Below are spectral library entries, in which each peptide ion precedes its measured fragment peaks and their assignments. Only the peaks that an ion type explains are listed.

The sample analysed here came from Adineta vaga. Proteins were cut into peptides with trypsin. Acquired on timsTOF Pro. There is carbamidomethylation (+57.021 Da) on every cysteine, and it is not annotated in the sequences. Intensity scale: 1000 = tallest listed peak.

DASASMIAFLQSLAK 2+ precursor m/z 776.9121
<peaks>
[246.108, 61] [a3]
[256.094, 186] [b3-H2O]
[274.103, 114] [b3]
[327.129, 148] [b4-H2O]
[331.234, 50] [y3]
[377.151, 99] [internal-SASM]
[403.202, 78] [internal-ASMI]
[414.163, 281] [b5-H2O]
[418.266, 178] [y4]
[432.174, 174] [b5]
[463.238, 45] [internal-MIAF]
[529.290, 148] [y5-NH3]
[535.221, 59] [a6]
[545.204, 178] [b6-H2O]
[546.324, 182] [y5]
[563.215, 177] [b6]
[658.288, 71] [b7-H2O]
[659.411, 371] [y6]
[676.298, 110] [b7]
[729.319, 40] [b8-H2O]
[747.332, 105] [b8]
[806.475, 545] [y7]
[877.512, 1000] [y8]
[990.596, 540] [y9]
[1121.640, 250] [y10]
[1208.672, 211] [y11]
[1279.712, 67] [y12]
</peaks>
Confidence: firm

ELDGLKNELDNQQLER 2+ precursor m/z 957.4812
<peaks>
[340.152, 108] [b3-H2O]
[371.196, 81] [internal-QLE]
[397.169, 104] [b4-H2O]
[415.180, 245] [b4]
[500.275, 128] [a5]
[528.266, 268] [b5]
[673.363, 100] [y5]
[750.393, 222] [y12 2+]
[778.905, 509] [y13 2+]
[787.407, 494] [y6]
[836.421, 242] [y14 2+]
[870.414, 66] [b15 2+]
[902.429, 112] [y7]
[948.475, 498] [prec-H2O 2+]
[948.975, 727] [prec-NH3 2+]
[949.477, 1000] [prec-NH3 2+ isotope]
[1127.547, 114] [b10]
[1144.565, 196] [y9]
[1258.602, 73] [y10]
[1386.701, 154] [y11]
</peaks>
Confidence: firm

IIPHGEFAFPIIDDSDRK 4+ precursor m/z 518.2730
<peaks>
[418.245, 113] [y3]
[471.199, 115] [internal-HGEF]
[505.272, 385] [y4]
[582.963, 150] [y15 3+]
[603.276, 120] [y5-NH3]
[620.297, 275] [y5]
[659.365, 157] [b12-H2O 2+]
[668.390, 108] [b12 2+]
[717.318, 108] [y6-H2O]
[718.305, 152] [y6-NH3]
[735.331, 1000] [y6]
[766.428, 127] [a7]
[794.419, 143] [b7]
[831.388, 165] [y7-NH3]
[848.415, 437] [y7]
[961.505, 168] [y8]
[1012.528, 132] [b9]
[1040.523, 107] [y9-H2O]
</peaks>
Confidence: firm

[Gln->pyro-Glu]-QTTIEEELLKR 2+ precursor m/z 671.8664
<peaks>
[296.125, 69] [b3-H2O]
[303.214, 155] [y2]
[314.132, 91] [b3]
[399.226, 167] [a4]
[409.210, 167] [b4-H2O]
[416.302, 129] [y3]
[427.220, 132] [b4]
[449.758, 78] [y7-H2O 2+]
[450.257, 79] [y7-H2O 2+ isotope]
[458.760, 155] [y7 2+]
[515.307, 65] [y8 2+]
[529.383, 345] [y4]
[556.260, 122] [b5]
[565.823, 166] [y9 2+]
[616.355, 81] [y10 2+]
[658.428, 263] [y5]
[662.850, 95] [prec-H2O 2+]
[663.361, 85] [prec-NH3 2+]
[685.303, 88] [b6]
[787.470, 819] [y6]
[898.494, 134] [y7-H2O]
[899.474, 108] [y7-NH3]
[916.511, 1000] [y7]
</peaks>
Confidence: firm